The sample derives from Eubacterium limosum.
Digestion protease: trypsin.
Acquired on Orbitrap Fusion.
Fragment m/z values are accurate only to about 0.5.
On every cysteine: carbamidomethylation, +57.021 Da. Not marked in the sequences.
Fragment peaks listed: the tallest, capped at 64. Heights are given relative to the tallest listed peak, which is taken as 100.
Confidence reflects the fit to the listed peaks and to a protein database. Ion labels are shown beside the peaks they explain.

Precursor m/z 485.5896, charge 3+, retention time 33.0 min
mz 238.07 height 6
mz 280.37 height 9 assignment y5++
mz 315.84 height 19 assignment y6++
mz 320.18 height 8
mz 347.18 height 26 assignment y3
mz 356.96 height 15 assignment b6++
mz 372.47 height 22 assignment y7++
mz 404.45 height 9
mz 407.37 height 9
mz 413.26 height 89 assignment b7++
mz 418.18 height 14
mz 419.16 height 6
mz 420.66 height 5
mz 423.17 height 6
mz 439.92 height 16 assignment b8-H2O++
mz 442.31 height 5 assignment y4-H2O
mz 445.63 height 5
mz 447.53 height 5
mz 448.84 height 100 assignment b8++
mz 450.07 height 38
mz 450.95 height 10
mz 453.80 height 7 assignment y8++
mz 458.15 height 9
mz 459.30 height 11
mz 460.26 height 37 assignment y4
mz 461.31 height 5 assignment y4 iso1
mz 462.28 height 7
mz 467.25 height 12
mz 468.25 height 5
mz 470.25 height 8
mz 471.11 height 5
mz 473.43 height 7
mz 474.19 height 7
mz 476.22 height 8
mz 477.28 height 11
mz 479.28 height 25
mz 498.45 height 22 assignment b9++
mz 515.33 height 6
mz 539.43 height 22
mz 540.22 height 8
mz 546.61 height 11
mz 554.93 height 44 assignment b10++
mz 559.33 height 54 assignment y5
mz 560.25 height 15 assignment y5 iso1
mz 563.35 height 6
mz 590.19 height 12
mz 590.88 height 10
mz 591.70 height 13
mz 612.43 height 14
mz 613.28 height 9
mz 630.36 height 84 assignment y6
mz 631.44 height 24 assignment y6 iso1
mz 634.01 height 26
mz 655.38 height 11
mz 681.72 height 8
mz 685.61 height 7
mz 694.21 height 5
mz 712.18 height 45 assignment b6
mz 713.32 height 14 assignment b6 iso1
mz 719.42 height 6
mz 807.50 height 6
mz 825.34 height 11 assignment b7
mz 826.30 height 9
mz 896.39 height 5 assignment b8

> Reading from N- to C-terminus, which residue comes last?
Lysine, symbol K.

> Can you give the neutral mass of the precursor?
By the relation M = (m/z − 1.00728) × 3, M is 1453.747 Da.

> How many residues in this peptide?
13 amino acid residues.

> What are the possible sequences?
QAYGEYLAVLAEK (prob. 99%)

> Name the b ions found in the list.
b6, b7, b8, b9 and b10.

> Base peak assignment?
The m/z 448.84 peak is b8++, meaning the first 8 residues (QAYGEYLA), charge 2+.

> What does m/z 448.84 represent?
m/z 448.84 is identified as b8++, representing the first 8 residues (QAYGEYLA), charge 2+.

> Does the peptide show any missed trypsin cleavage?
Missed sites: 0.